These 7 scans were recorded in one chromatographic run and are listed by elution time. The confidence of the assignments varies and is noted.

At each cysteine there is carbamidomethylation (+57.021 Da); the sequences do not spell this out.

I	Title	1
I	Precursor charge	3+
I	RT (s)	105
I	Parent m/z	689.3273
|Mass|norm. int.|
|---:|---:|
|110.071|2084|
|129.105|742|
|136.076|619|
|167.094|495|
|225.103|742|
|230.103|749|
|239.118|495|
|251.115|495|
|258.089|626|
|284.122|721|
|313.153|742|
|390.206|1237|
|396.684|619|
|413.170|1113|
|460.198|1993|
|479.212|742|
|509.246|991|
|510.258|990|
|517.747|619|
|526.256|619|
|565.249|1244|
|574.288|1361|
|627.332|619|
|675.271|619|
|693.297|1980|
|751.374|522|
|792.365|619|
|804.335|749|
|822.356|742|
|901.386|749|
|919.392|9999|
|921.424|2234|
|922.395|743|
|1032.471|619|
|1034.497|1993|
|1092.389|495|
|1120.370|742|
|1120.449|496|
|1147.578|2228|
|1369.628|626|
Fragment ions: 565.249 (y5+); 693.297 (y7+ +GA); 822.356 (y8+ +E); 919.392 (y9+ +P); 460.198 (y9++); 1032.471 (y10+ +L); 509.246 (b5+); 792.365 (b8+ +PGE); 396.684 (b8++); 921.424 (b9+ +E); 1034.497 (b10+ +L); 517.747 (b10++); 1147.578 (b11+ +L); 574.288 (b11++); 751.374 (b15++); 804.335 (y8-H2O+); 901.386 (y9-H2O+); 284.122 (internal PGE); 110.071 (immonium H)
Candidate peptides:
#1 SHGVQPGEELLPEGASCGNK: 90%
PTMs: only the fixed ones; Formula: C85H136N26O32S

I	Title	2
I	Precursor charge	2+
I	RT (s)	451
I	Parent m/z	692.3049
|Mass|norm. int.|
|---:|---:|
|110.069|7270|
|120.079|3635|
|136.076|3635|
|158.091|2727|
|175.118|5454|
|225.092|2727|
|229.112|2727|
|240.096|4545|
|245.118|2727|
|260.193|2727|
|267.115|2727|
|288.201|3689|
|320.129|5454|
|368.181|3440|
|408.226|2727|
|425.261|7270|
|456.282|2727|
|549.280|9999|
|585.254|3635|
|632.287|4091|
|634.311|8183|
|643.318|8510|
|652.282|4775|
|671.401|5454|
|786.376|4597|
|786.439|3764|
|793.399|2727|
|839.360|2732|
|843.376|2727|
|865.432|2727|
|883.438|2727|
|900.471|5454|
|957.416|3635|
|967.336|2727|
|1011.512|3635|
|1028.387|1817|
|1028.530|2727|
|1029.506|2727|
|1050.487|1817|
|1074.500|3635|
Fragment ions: 175.118 (y1+ +R); 288.201 (y2+ +L); 425.261 (y3+ +H); 671.401 (y5+ +FV); 786.439 (y6+ +D); 900.471 (y7+ +N); 1028.530 (y8+ +Q); 158.091 (y1-NH3+); 883.438 (y7-NH3+); 1011.512 (y8-NH3+); 549.280 (y9-H3PO4++); 643.318 (prec-H3PO4++); 110.069 (immonium H); 120.079 (immonium F)
Candidate peptides:
#1 STS[Phospho]QNDFVHLR: 85%
#2 S[Phospho]TSQNDFVHLR: 10%
The fragments leave the site open.
PTMs: phosphorylation on S3; Formula: C55H87N18O22P

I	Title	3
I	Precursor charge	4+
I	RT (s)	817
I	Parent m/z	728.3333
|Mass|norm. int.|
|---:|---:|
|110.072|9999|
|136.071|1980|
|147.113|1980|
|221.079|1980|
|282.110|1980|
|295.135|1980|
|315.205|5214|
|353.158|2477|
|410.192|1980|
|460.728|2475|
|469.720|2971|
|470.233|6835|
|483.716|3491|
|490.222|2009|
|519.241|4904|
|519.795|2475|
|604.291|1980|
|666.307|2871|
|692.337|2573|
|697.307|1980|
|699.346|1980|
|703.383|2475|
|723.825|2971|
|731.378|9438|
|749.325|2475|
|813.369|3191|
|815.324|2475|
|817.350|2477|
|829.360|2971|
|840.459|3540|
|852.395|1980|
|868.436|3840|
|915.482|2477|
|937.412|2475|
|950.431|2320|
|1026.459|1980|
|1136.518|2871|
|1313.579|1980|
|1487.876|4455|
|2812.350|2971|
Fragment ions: 147.113 (y1+ +K); 315.205 (y3+ +PA); 749.325 (y7+); 723.825 (y13++); 852.395 (y16++ +AAD); 829.360 (b7+); 483.716 (b8++ +H); 519.241 (b9++ +A); 1136.518 (b10+ +V); 604.291 (b11++ +A); 666.307 (b13-H2O++); 110.072 (immonium H)
Candidate peptides:
#1 RLASY[Phospho]TGHAVAAADIPRSEDDDGM[Oxidation]PAK: 40%
#2 RLAS[Phospho]YTGHAVAAADIPRSEDDDGM[Oxidation]PAK: 40%
#3 RLASYT[Phospho]GHAVAAADIPRSEDDDGM[Oxidation]PAK: 10%
The fragments leave the site open.

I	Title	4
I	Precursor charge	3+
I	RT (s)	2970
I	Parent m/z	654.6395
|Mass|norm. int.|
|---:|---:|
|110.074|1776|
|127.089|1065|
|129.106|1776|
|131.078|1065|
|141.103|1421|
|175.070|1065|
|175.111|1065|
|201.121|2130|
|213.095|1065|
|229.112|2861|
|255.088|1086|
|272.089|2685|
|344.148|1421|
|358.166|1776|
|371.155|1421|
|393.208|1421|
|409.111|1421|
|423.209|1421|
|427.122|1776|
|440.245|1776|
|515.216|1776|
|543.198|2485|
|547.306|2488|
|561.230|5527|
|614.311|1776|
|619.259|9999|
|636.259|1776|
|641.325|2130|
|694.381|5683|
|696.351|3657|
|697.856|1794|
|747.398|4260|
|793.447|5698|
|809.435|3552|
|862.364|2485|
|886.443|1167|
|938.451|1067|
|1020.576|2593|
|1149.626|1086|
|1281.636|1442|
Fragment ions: 440.245 (y3+ +HQR); 696.351 (y5+ +QQ); 809.435 (y6+ +L); 1281.636 (y10+); 641.325 (y10++); 697.856 (y11++ +I); 747.398 (y12++ +V); 423.209 (y3-NH3+); 272.089 (b3-H3PO4+); 371.155 (b4-H3PO4+); 344.148 (internal DEV); 358.166 (internal IDE); 110.074 (immonium H)
Candidate peptides:
#1 S[Phospho]DSVVIDEVELQQHQR: 60%
#2 SDS[Phospho]VVIDEVELQQHQR: 30%
The fragments leave the site open.

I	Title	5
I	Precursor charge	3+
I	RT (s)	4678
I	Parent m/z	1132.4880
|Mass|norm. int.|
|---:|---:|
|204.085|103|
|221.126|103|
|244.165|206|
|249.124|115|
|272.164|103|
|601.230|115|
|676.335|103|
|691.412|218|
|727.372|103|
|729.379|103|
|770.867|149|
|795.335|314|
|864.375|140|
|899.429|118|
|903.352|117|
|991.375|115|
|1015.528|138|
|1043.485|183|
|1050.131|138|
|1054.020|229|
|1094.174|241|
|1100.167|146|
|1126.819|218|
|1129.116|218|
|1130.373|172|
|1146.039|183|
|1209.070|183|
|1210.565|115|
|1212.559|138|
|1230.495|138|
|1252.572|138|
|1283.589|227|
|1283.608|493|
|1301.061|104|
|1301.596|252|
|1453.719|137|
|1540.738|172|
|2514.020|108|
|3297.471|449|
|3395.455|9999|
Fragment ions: 244.165 (y2+ +PK); 691.412 (y6+); 1283.589 (y12+); 1453.719 (y14+ +GI); 1540.738 (y15+ +S); 770.867 (y15++); 899.429 (y18++ +SGL); 1043.485 (y22++); 1301.061 (y27++); 249.124 (b2+ +TF); 795.335 (b7+); 221.126 (a2+); 1126.819 (prec-NH3+++); 3395.455 (prec+)
Candidate peptides:
#1 TFGDM[Oxidation]NISGS[Phospho]GFGSGSSGLSGIGADM[Oxidation]DSFATKPK: 35%
#2 TFGDM[Oxidation]NIS[Phospho]GSGFGSGSSGLSGIGADM[Oxidation]DSFATKPK: 35%
#3 TFGDM[Oxidation]NISGSGFGS[Phospho]GSSGLSGIGADM[Oxidation]DSFATKPK: 10%
#4 TFGDM[Oxidation]NISGSGFGSGS[Phospho]SGLSGIGADM[Oxidation]DSFATKPK: 10%
The fragments leave the site open.

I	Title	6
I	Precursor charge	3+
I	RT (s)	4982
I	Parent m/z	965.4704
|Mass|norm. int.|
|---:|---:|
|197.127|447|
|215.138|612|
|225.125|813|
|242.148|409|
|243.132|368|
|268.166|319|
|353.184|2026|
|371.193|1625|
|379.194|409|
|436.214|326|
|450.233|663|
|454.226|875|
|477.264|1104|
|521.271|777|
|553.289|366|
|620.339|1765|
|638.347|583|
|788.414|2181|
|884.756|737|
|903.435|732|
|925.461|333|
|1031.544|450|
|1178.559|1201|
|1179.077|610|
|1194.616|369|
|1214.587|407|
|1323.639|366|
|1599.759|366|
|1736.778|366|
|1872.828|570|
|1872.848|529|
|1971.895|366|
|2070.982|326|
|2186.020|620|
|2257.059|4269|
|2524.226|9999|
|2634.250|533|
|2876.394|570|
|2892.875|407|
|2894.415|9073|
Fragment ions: 477.264 (y5+); 788.414 (y8+ +PVD); 903.435 (y9+ +D); 1031.544 (y10+ +K); 1194.616 (y11+ +Y); 1323.639 (y12+ +E); 1599.759 (y14+ +EF); 1872.848 (y17+ +SAD); 1971.895 (y18+ +V); 2070.982 (y19+ +V); 2186.020 (y20+ +D); 2257.059 (y21+ +A); 1178.559 (y22++ +V); 2524.226 (y24+ +PA); 884.756 (y25+++ +Q); 243.132 (b2+ +EI); 371.193 (b3+ +Q); 638.347 (b6+ +PAV); 2634.250 (y25-H2O+); 225.125 (b2-H2O+); 353.184 (b3-H2O+); 450.233 (b4-H2O+); 521.271 (b5-H2O+); 620.339 (b6-H2O+); 215.138 (a2+); 197.127 (internal PV); 242.148 (internal IQ); 268.166 (internal PAV); 454.226 (internal PAVAD)
Candidate peptides:
#1 EIQPAVADVVSADEFEYKDPVDGSVSK: 99%
PTMs: none; Formula: C127H196N30O47

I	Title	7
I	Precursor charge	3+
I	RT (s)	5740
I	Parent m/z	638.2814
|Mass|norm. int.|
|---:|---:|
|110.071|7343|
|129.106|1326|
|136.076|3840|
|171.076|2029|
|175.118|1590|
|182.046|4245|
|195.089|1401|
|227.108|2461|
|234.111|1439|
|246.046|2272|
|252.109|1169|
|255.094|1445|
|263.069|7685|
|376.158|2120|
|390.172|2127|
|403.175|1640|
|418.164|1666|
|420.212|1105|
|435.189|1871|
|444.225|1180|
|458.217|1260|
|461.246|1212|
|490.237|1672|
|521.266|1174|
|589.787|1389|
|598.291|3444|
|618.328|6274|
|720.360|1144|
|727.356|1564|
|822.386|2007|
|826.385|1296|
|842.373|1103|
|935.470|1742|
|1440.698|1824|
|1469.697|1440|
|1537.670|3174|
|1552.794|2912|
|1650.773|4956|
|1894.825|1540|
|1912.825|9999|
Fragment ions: 521.266 (y4+); 618.328 (y5+ +P); 1537.670 (y13+); 1650.773 (y14+ +L); 263.069 (b2+ +DM[Oxidation]); 376.158 (b3+ +L); 720.360 (y13-H3PO4++); 1552.794 (y14-H3PO4+); 1912.825 (prec+); 195.089 (internal HG); 110.071 (immonium H); 136.076 (immonium Y)
Candidate peptides:
#1 DM[Oxidation]LTSDVHGRS[Phospho]PPNYK: 70%
#2 DM[Oxidation]LTS[Phospho]DVHGRSPPNYK: 10%
#3 DM[Oxidation]LT[Phospho]SDVHGRSPPNYK: 5%
The fragments leave the site open.

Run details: The study asks how after-ripening, which reduces grain dormancy, changes phosphosignaling in barley embryos during water imbibition. Freshly harvested and after-ripened half-grains were imbibed for 0, 1, 3 and 10 h, and the phosphoproteomes of the dissected embryos were compared. Conditions of this sample: organism: Hordeum vulgare; strain: Golden Promise; material: embryo; extract: phosphopeptide enrichment (HAMMOC, titania). Protease: trypsin. The instrument used was TripleTOF 5600.